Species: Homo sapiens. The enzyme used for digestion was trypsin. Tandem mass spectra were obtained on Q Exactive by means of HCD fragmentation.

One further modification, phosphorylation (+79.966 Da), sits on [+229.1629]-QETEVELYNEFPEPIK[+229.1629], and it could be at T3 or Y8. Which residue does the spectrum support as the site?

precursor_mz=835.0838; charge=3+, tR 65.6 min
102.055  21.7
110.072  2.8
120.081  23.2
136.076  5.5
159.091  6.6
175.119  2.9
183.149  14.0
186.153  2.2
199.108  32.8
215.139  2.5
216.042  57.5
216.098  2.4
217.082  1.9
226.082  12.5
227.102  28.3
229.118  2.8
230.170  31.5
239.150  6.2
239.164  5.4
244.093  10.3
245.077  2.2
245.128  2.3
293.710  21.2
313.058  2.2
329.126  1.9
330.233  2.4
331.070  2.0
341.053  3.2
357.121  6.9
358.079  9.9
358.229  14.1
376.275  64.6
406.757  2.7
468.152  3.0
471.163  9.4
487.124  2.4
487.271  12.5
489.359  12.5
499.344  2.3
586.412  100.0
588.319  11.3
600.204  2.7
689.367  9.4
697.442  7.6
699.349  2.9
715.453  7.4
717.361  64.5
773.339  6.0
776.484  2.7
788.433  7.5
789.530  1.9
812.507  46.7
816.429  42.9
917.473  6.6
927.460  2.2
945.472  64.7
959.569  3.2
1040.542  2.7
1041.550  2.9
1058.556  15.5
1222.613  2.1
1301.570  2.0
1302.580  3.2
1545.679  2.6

The modification is placed on Y8, which gives [+229.1629]-QETEVELY[+79.9663]NEFPEPIK[+229.1629]. The site that agrees with b4+ at 717.361, b5+ at 816.429 and b6+ at 945.472 is Y8 and not T3.

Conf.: 0.99
Identified fragments: 102.055 imm E; 120.081 imm F; 136.076 imm Y; 199.108 int(PE-CO); 216.042 imm Y(ph); 216.098 int(NE-CO); 226.082 int(NE-H2O); 227.102 int(PE); 229.118 int(EV); 230.170 cleaved tag; 244.093 int(NE); 245.128 int(FP); 293.710 y3++; 329.126 int(LY[+79.9663]-CO); 330.233 a1+; 357.121 int(LY[+79.9663]); 358.079 int(Y[+79.9663]N); 358.229 b1+; 376.275 y1+; 406.757 y5++; 471.163 int(LY[+79.9663]N); 487.124 int(Y[+79.9663]NE); 487.271 b2+; 489.359 y2+; 586.412 y3+; 588.319 b3+; 600.204 int(ELY[+79.9663]N); 689.367 a4+; 697.442 y4-H2O+; 699.349 b4-H2O+; 715.453 y4+; 717.361 b4+; 788.433 a5+; 812.507 y5+; 816.429 b5+; 917.473 a6+; 927.460 b6-H2O+; 945.472 b6+; 959.569 y6+; 1040.542 b7-H2O+; 1041.550 b7-H2O+ isotope; 1058.556 b7+